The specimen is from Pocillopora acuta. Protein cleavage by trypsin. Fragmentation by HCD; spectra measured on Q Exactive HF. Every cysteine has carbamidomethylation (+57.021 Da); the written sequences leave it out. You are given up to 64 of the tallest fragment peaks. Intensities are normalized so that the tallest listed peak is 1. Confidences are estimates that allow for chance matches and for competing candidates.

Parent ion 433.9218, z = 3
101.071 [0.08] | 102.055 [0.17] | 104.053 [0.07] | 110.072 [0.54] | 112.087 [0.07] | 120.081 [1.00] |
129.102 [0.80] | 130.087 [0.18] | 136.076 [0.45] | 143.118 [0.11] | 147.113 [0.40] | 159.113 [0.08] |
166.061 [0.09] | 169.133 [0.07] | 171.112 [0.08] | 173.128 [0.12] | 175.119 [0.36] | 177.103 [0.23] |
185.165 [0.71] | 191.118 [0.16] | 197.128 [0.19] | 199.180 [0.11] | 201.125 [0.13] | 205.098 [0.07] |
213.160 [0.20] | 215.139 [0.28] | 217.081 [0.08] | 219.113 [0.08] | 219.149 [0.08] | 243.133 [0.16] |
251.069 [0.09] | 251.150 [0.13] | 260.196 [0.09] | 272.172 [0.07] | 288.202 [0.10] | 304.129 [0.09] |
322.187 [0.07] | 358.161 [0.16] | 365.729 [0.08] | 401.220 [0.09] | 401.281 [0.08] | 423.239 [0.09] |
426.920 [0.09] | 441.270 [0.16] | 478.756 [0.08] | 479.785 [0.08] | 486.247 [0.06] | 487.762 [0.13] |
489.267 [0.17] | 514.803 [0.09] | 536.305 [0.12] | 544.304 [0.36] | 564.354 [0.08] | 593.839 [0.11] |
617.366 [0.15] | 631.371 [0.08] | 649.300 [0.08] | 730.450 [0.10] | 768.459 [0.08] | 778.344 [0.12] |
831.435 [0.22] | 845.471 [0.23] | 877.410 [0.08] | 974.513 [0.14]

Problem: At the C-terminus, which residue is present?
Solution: K, lysine.

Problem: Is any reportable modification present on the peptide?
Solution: No reportable modification.

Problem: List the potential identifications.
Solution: LVLEDLKDQVK (prob. 0.99)

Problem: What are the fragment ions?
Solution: 101.071 imm Q | 102.055 imm E | 129.102 y1-H2O+ | 130.087 y1-NH3+ | 147.113 y1+ | 185.165 a2+ | 213.160 b2+ | 358.161 internal LED | 365.729 y6++ | 423.239 y7++ | 478.756 y8-H2O++ | 487.762 y8++ | 489.267 y4+ | 544.304 y9++ | 593.839 y10++ | 617.366 y5+ | 730.450 y6+ | 845.471 y7+ | 974.513 y8+

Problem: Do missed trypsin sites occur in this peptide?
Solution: 1 altogether: after K7.